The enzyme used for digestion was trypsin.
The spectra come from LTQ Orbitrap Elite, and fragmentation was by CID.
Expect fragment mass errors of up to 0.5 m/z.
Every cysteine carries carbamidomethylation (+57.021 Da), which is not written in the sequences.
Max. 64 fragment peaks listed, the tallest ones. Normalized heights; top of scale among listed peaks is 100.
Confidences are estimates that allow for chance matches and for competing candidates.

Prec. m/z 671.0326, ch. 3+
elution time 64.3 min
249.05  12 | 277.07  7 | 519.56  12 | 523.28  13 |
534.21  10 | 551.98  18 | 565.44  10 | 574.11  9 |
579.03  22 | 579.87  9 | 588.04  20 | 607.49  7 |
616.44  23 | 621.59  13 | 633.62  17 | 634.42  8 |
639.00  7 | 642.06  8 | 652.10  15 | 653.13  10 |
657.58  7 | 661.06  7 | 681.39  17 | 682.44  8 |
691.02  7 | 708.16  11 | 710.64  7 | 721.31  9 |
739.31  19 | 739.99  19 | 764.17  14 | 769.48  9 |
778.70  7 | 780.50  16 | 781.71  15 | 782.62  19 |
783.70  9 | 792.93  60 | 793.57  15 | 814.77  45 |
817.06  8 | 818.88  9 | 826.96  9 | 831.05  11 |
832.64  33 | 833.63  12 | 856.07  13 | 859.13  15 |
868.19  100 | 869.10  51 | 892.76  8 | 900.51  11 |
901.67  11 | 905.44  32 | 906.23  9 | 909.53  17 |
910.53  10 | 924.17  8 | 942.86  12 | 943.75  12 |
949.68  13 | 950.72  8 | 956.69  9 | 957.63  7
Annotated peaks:
y4 534.21
y5 +F 681.39
y6 +V 780.50
y7 +E 909.53
y8++ +K 519.56
y9++ +H 588.04
y10++ +K 652.10
y13++ +TME 832.64
y14++ +A 868.19
y15++ +Y 949.68
b2 +LY 277.07
b9++ 551.98
b10++ +E 616.44
b12++ +VF 739.31
y5 iso1 682.44
y7 iso1 910.53
Likeliest peptide: LYATMEKHKEVFFVIR
Reliability: 0.99
Other candidates: n/a
Modifications: none; Mass error: -0.1 ppm; Backbone bonds with an ion: 10 of 15; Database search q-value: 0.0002; Source protein: Histone acetyltransferase p300 (EP300, Q09472); Species: Homo sapiens; Measured neutral mass: 2010.076 Da